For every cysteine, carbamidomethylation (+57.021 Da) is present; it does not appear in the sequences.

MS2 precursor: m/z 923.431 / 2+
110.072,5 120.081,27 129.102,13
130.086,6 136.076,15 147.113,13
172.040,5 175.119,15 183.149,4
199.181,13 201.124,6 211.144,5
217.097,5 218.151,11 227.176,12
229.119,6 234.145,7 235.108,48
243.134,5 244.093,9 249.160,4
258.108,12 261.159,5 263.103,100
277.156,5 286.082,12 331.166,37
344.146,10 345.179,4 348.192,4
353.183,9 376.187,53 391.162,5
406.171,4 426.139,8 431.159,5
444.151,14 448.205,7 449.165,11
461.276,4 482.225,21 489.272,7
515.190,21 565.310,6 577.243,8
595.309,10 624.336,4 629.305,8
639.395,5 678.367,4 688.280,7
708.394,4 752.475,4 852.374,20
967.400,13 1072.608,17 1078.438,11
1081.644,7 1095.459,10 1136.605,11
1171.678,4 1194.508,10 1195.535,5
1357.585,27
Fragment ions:
m/z 263.10: b2
m/z 376.19: b3
m/z 235.11: a2
m/z 120.08: F immonium
m/z 1357.59: y11
m/z 852.37: y7
m/z 136.08: Y immonium
m/z 199.18: internal LI-CO
m/z 129.10: y1-H2O
m/z 147.11: y1
m/z 967.40: y8
m/z 258.11: internal QE
m/z 227.18: internal LI
m/z 218.15: y2
m/z 1078.44: y9-NH3
m/z 1095.46: y9
m/z 244.09: internal QD
m/z 577.24: y5
m/z 489.27: b4
m/z 448.21: y4
m/z 688.28: y6-NH3
m/z 201.12: y2-NH3
m/z 130.09: y1-NH3
m/z 261.16: internal FL
m/z 277.16: internal IY
m/z 391.16: internal QDF
m/z 461.28: a4
m/z 348.19: a3
m/z 249.16: internal IY-CO
ID: N(deam)FLIYVQDFQEDDAK (very high, 98%)
Formula: C84H120N18O29
Calculated monoisotopic mass: 1844.8469 Da
Matched intensity: 60%
Bonds covered: 10 of 14
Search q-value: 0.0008
Neutral mass: 1844.847 Da

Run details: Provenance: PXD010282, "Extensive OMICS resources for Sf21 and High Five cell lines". Species in the dataset: Spodoptera frugiperda and Trichoplusia ni. Proteolysis: trypsin. Note that fragments of known charge are reported as if singly charged.